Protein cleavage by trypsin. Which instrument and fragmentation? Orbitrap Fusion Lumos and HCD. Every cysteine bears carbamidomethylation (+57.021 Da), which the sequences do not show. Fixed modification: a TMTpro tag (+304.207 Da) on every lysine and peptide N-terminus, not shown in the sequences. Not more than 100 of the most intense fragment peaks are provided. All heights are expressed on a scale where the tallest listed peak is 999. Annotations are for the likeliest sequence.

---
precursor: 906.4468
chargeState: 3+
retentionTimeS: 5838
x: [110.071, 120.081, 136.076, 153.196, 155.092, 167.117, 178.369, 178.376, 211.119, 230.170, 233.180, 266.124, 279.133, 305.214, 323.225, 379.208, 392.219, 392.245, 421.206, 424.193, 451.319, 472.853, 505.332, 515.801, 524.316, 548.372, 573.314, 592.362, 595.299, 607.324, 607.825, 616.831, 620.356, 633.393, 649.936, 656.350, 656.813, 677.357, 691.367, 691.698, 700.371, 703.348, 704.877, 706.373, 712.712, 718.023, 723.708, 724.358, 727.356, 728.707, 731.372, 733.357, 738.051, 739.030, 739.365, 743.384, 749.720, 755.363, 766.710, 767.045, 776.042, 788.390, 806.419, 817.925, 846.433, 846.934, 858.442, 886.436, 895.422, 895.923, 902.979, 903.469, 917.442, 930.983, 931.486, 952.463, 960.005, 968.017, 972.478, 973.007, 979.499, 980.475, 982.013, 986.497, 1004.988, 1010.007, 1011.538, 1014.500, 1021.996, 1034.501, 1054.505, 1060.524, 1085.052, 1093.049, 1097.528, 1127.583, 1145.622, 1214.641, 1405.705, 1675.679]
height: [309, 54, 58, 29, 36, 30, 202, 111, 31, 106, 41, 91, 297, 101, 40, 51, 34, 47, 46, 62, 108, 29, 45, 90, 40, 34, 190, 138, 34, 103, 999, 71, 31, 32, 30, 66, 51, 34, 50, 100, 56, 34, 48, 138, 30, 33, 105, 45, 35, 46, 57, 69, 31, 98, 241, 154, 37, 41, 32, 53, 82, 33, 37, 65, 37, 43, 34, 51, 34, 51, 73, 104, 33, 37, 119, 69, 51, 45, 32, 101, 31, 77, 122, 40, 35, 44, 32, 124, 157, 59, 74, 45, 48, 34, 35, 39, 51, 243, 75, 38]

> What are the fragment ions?
279.133 (y2+) | 392.219 (y3+) | 1405.705 (y13+) | 392.245 (b1+) | 505.332 (b2+) | 592.362 (b3+) | 515.801 (b7++) | 1145.622 (b8+) | 573.314 (b8++) | 656.813 (b9++) | 895.422 (b14++) | 980.475 (b16++) | 1097.528 (y10-NH3+) | 1014.500 (y19-H3PO4++) | 1214.641 (b9-H3PO4+) | 607.825 (b9-H3PO4++) | 656.350 (b10-H3PO4++) | 704.877 (b11-H3PO4++) | 817.925 (b13-H3PO4++) | 846.433 (b14-H3PO4++) | 902.979 (b15-H3PO4++) | 931.486 (b16-H3PO4++) | 982.013 (b17-H3PO4++) | 1021.996 (b17-H2O++) | 266.124 (internal HQ) | 379.208 (internal HQL) | 421.206 (internal PPPE) | 424.193 (internal GTHQ) | 110.071 (immonium H) | 136.076 (immonium Y) | 305.214 (whole tag) | 846.934 (b14-H3PO4++ isotope) | 895.923 (b14++ isotope)

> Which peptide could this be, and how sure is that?
SLSPQGRDS[+79.9663]PPPEGLGTHQLPY
Reliability: 99%
Competing matches: none

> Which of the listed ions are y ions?
y2, y3 and y13.

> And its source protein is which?
Protein FAM83H (Fam83h, Q148V8), residues 833 to 854.

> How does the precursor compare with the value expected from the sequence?
The theoretical m/z is 906.4467, which gives an error of +0.1 ppm.

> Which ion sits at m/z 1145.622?
Assignment for m/z 1145.622: b8+, i.e. the first 8 residues (SLSPQGRD), charge 1+.